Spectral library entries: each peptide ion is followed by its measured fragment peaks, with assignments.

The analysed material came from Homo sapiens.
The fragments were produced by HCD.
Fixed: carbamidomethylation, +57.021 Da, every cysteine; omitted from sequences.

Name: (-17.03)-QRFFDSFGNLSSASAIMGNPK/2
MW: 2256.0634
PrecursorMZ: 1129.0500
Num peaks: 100
195.088 37
203.066 30 int(DS)
205.095 17 int(FG)
207.113 26 int(SF-CO)
212.103 17 int(NP)
217.098 23 int(SF-H2O)
226.155 67 y2-H2O
235.108 21 int(SF)
244.166 379 y2
244.191 19
263.103 29 int(FD)
267.149 361 int(FF-CO)
285.156 21 int(GNL)
286.140 27
295.144 198 int(FF)
319.139 31 int(FGN)
331.187 16
332.124 127 int(FDS-H2O)
337.149 21
341.183 26 y3-NH3
347.139 31
350.135 140 int(FDS)
358.157 21
358.208 111 y3
364.165 30
375.694 16
389.144 29
398.203 28 y4-NH3
406.171 20 int(SFGN)
410.171 179 int(FFD)
415.232 300 y4
421.184 23
432.228 24 int(FGNL)
434.171 20
451.200 18
452.183 26
469.210 33
479.193 146
491.260 20
497.202 138 int(FFDS)
502.234 30
508.214 20
512.223 20
517.263 30
519.259 25
521.201 27
529.243 29 y5-NH3
536.213 29
546.272 327 y5
569.250 17
589.261 20
598.269 29 b10^2
599.251 24
616.277 105
617.270 29
626.262 31
634.290 43
644.277 19
659.357 129 y6
701.291 28
730.389 138 y7
746.316 19 b6-H2O
763.335 17
764.332 24 b6
770.319 81
771.310 24
784.322 20
798.310 84
815.333 92
817.427 260 y8
820.398 19
866.389 19
884.385 28
888.469 202 y9
889.461 81
911.396 97 b7
913.420 21 b17-NH3^2
928.423 160
975.494 428 y10
977.488 35
979.989 61
987.470 32
998.446 23 b19-H2O^2
1006.964 23
1015.455 22
1044.525 30 y11-H2O
1062.526 999 y11
1078.563 33
1096.578 20
1103.494 21
1175.613 301 y12
1289.651 196 y13
1291.645 37
1329.655 37 y14-NH3
1330.648 38 y14-NH3 iso1
1346.680 563 y14
1356.671 20
1493.735 168 y15
1580.771 60 y16
1695.806 89 y17
Assignment confidence: 90%